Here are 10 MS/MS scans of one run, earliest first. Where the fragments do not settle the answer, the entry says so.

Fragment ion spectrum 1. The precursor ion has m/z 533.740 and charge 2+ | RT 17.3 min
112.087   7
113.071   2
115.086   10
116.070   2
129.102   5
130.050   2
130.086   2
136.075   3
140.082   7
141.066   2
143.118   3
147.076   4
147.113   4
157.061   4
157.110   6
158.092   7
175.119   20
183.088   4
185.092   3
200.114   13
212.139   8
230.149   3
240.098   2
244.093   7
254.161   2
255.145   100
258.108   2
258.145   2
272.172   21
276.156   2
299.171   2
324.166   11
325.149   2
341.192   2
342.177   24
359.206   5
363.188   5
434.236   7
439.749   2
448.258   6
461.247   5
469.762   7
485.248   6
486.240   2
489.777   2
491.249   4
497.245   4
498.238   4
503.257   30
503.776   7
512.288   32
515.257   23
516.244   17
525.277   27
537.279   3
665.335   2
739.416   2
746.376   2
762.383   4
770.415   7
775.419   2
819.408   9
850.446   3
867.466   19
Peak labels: 175.119 y1; 537.279 y4; 665.335 y5; 762.383 y6; 819.408 y7; 157.110 y1-H2O; 158.092 y1-NH3; 324.166 y5-H2O^2+; 112.087 imm(R-NH3)
Possible peptides:
* SC[Carbamidomethyl]GPQFQSR [0.85]
Matched intensity: 13%
Bonds covered: 5 of 8
Termini: one end was not made by the enzyme
Residues whose order the peaks leave open: S1-C2, F6-S8

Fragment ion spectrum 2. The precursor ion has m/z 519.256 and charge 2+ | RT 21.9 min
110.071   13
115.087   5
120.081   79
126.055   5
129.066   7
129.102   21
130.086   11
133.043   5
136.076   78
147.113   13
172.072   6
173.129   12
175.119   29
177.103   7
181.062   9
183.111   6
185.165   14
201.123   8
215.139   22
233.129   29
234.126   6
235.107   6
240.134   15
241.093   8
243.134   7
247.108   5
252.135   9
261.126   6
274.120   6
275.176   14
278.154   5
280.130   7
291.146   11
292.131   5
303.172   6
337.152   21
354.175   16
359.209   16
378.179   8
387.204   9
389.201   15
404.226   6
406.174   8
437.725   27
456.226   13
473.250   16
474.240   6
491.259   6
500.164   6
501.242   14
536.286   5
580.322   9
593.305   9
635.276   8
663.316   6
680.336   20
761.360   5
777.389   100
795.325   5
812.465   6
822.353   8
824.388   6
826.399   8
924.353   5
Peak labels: 175.119 y1; 536.286 y4; 593.305 y5; 680.336 y6; 777.389 y7; 389.201 y7^2+; 437.725 y8^2+; 261.126 b2; 663.316 y6-NH3; 233.129 a2; 136.076 imm(Y)
Possible peptides:
* YPPSGPTYR [0.99]
Matched intensity: 37%
Bonds covered: 6 of 8
Termini: one end was not made by the enzyme
Residues whose order the peaks leave open: P6-Y8

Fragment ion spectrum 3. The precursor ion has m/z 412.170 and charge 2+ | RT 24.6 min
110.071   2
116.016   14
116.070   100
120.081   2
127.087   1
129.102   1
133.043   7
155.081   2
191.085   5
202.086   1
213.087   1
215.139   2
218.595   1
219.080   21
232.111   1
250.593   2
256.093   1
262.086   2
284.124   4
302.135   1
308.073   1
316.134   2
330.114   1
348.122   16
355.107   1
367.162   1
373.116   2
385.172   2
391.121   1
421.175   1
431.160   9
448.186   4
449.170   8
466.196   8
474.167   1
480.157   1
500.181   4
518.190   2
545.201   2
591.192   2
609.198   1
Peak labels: 116.070 y1; 215.139 y2; 219.080 b2; 348.122 b3; 449.170 b4; 609.198 b5; 155.081 b2-CH4SO; 284.124 b3-CH4SO; 330.114 b3-H2O; 385.172 b4-CH4SO; 431.160 b4-H2O; 545.201 b5-CH4SO; 591.192 b5-H2O; 191.085 a2; 421.175 a4; 262.086 internal TC[Carbamidomethyl]; 302.135 internal AET; 133.043 imm(C(cam))
Possible peptides:
* M[Oxidation]AETC[Carbamidomethyl]VP [0.98]
Matched intensity: 77%
Bonds covered: 5 of 6
Termini: one end was not made by the enzyme
Residues whose order the peaks leave open: M1-A2

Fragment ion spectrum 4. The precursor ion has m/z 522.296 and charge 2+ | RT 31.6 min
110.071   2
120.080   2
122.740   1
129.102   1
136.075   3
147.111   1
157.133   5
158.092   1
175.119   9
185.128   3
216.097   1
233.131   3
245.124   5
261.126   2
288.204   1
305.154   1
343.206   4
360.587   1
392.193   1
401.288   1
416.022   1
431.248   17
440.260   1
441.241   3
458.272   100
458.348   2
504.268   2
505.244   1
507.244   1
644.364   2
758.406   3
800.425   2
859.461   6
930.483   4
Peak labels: 175.119 y1; 288.204 y2; 401.288 y3; 644.364 y5; 758.406 y6; 859.461 y7; 930.483 y8; 185.128 b2; 158.092 y1-NH3; 157.133 a2
Possible peptides:
* IATNQDLIR [0.99]
Matched intensity: 18%
Bonds covered: 7 of 8
Termini: one end was not made by the enzyme
Residues whose order the peaks leave open: Q5-D6

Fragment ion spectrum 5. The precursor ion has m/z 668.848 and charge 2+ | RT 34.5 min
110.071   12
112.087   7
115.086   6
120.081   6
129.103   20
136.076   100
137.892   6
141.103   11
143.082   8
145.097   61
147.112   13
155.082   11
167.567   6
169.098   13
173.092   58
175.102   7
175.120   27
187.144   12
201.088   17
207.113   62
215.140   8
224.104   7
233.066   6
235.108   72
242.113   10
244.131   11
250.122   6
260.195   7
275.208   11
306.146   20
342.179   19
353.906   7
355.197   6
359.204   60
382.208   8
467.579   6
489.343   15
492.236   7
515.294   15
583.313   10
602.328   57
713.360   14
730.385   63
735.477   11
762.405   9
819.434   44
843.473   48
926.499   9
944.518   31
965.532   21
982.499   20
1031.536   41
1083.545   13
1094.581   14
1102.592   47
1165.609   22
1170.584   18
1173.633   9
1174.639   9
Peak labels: 175.120 y1; 359.204 y3; 515.294 y5; 602.328 y6; 730.385 y7; 843.473 y8; 944.518 y9; 1102.592 y11; 1173.633 y12; 235.108 b2; 306.146 b3; 342.179 y3-NH3; 713.360 y7-NH3; 926.499 y9-H2O; 207.113 a2; 115.086 internal AA-CO; 143.082 internal AA; 187.144 internal TL-CO; 215.140 internal TL; 244.131 internal SGV; 112.087 imm(R-NH3); 136.076 imm(Y); 1174.639 y12 13C
Possible peptides:
* YAASTLQSGVPSR [0.99]
Matched intensity: 56%
Bonds covered: 10 of 12
Termini: one end was not made by the enzyme
Residues whose order the peaks leave open: G9-V10, P11-S12

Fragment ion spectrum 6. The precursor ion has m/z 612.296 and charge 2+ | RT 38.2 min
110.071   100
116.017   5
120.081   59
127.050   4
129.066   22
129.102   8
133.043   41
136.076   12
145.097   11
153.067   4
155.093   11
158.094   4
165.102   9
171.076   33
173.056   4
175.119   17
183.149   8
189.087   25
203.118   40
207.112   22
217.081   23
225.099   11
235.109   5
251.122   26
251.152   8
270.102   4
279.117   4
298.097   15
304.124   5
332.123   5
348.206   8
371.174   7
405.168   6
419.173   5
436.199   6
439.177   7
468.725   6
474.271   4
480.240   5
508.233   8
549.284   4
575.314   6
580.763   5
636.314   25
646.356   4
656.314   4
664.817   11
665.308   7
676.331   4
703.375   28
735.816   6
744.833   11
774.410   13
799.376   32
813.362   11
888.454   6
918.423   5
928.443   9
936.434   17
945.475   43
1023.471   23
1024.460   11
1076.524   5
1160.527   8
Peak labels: 175.119 y1; 474.271 y4; 575.314 y5; 646.356 y6; 703.375 y7; 774.410 y8; 888.454 y9; 945.475 y10; 1076.524 y11; 279.117 b2; 158.094 y1-NH3; 928.443 y10-NH3; 251.122 a2; 120.081 imm(F)
Possible peptides:
* FMGNAGATGLER [0.99]
Matched intensity: 25%
Bonds covered: 9 of 11
Termini: one end was not made by the enzyme
Residues whose order the peaks leave open: G9-E11

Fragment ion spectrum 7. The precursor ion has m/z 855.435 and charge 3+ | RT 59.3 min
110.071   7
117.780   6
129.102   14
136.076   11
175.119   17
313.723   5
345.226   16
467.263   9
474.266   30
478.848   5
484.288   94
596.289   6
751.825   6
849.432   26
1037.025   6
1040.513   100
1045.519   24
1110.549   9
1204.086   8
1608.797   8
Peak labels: 175.119 y1; 345.226 y3; 474.266 y4; 849.432 y16^2+; 1045.519 b19^2+; 1037.025 b19-NH3^2+; 110.071 imm(H)
Possible peptides:
* M[Oxidation]QLQHLVEGEHVTSDGLKAEVAR with an M+1 precursor [0.60]

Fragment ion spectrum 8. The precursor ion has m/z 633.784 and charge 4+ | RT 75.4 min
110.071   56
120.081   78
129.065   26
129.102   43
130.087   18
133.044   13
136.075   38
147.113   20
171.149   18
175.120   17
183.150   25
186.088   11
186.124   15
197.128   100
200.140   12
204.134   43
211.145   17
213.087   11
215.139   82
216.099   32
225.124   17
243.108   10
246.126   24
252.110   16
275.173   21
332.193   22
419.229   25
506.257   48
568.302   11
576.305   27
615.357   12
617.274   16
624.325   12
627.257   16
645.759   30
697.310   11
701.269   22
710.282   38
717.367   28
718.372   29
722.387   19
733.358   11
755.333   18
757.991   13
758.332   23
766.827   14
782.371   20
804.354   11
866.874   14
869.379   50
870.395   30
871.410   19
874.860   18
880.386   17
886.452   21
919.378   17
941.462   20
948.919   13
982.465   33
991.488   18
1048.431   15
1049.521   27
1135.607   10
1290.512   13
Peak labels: 147.113 y1; 204.134 y2; 275.173 y3; 332.193 y4; 419.229 y5; 506.257 y6; 782.371 y8; 919.378 y9; 1048.431 y10; 1290.512 y13; 645.759 y13^2+; 710.282 y14^2+; 766.827 y15^2+; 880.386 y17^2+; 948.919 y18^2+; 129.102 y1-H2O; 130.087 y1-NH3; 186.124 y2-H2O; 701.269 y14-H2O^2+; 225.124 b2-H2O; 755.333 b6-H2O; 869.379 b7-H2O; 982.465 b8-H2O; 866.874 b15-H2O^2+; 215.139 a2; 129.065 internal GA; 186.088 internal GQ; 216.099 internal SGA; 243.108 internal GGQ; 252.110 internal HN; 110.071 imm(H); 120.081 imm(F); 136.075 imm(Y)
Possible peptides:
* EIETYHNLLEGGQEDFESSGAGK with a sodium ion in place of a proton (+21.982 Da) (unlocalised) [0.90]

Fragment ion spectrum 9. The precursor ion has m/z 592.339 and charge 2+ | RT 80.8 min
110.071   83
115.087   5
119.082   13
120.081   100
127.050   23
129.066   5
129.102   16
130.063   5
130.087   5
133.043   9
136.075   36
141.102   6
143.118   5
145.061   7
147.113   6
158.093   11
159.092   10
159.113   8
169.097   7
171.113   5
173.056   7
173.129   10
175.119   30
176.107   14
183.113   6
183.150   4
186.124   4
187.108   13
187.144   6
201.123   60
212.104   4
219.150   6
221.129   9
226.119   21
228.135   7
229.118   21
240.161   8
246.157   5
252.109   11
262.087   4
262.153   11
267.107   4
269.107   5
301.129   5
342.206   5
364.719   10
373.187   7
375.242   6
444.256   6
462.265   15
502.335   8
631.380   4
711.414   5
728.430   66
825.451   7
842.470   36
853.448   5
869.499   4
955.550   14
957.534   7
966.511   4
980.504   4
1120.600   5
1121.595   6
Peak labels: 175.119 y1; 502.335 y4; 631.380 y5; 728.430 y6; 364.719 y6^2+; 842.470 y7; 955.550 y8; 229.118 b2; 342.206 b3; 158.093 y1-NH3; 825.451 y7-NH3; 201.123 a2
Possible peptides:
* DIINPEIITR [0.99]
Matched intensity: 31%
Bonds covered: 6 of 9
Termini: one end was not made by the enzyme
Residues whose order the peaks leave open: D1-I2, I7-T9

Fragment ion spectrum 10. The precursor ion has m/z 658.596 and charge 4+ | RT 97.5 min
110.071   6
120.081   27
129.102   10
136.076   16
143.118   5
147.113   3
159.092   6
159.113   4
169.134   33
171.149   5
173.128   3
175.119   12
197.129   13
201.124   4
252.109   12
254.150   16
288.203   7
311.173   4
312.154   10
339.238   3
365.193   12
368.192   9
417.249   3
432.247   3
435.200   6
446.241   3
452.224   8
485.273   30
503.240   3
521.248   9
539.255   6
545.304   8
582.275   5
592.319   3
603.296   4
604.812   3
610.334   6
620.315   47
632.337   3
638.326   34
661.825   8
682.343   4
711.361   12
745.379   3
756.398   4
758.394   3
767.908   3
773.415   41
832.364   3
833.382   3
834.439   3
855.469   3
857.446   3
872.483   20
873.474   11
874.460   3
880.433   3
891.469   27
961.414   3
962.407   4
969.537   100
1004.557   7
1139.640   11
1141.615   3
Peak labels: 175.119 y1; 874.460 y7; 604.812 y10^2+; 661.825 y11^2+; 711.361 y12^2+; 767.908 y13^2+; 756.398 b7; 855.469 b8; 758.394 y6-NH3; 857.446 y7-NH3; 880.433 y15-NH3^2+; 110.071 imm(H); 136.076 imm(Y)
Possible peptides:
* AGYLHTLVQNLVNNGYVRDETVR [0.90]
Matched intensity: 11%
Bonds covered: 8 of 22
Termini: one end was not made by the enzyme
Residues whose order the peaks leave open: A1-L7, Q9-N10, N14-Y16, V17-V22

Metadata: The sample was prepared from Homo sapiens. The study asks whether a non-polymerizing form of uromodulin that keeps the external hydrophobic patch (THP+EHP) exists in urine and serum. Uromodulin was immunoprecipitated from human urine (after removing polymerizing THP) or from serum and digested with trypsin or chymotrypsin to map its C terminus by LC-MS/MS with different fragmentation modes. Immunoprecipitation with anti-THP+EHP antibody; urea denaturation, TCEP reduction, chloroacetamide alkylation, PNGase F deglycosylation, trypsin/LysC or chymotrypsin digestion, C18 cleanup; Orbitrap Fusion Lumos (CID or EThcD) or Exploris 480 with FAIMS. Recorded for this sample: material: urine; method: Orbitrap Exploris 480, FAIMS 3 compensation voltages, 180 min gradient. Peptides were produced with trypsin as the protease. Fragmentation type: HCD.